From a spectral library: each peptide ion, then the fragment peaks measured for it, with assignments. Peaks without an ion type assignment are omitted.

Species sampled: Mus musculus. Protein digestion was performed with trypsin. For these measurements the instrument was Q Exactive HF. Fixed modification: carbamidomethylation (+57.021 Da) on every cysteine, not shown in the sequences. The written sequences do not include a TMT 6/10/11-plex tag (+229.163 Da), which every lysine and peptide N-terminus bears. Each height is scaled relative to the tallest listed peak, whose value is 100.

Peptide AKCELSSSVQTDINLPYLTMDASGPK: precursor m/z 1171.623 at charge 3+
136.076 11 (imm(Y)) / 201.124 6 (internal LS)
228.134 14 (internal VQ) / 230.170 70 (cleaved tag)
233.129 33 (internal PY-CO) / 261.123 34 (internal PY)
327.130 9 (internal QTD-H2O) / 345.141 9 (internal QTD)
374.208 14 (internal LPY) / 376.276 21 (y1)
473.329 56 (y2) / 474.273 25 (b4 2+)
475.255 8 (internal PYLT) / 530.350 62 (y3)
530.815 16 (b5 2+) / 574.331 28 (b6 2+)
608.842 14 (b7-H2O 2+) / 617.382 51 (y4)
617.847 30 (b7 2+) / 652.358 39 (b8-H2O 2+)
658.466 11 (b2) / 661.363 71 (b8 2+)
670.407 6 (y5-H2O) / 688.419 67 (y5)
701.892 21 (b9-H2O 2+) / 710.897 30 (b9 2+)
774.927 44 (b10 2+) / 803.447 28 (y6)
825.450 11 (b11 2+) / 873.958 15 (b12-H2O 2+)
874.455 20 (b12-NH3 2+) / 882.964 100 (b12 2+)
934.486 22 (y7) / 939.506 10 (b13 2+)
947.539 20 (b4) / 988.018 8 (b14-NH3 2+)
996.529 14 (b14 2+) / 1035.534 36 (y8)
1060.623 15 (b5) / 1147.656 12 (b6)
1148.612 9 (y9) / 1234.685 7 (b7)
1303.706 9 (b8-H2O) / 1311.682 6 (y10)
1321.719 18 (b8) / 1392.795 7 (a9)
1402.776 6 (b9-H2O) / 1408.734 32 (y11)
1420.786 12 (b9) / 1764.921 8 (b12)
Match probability: 99%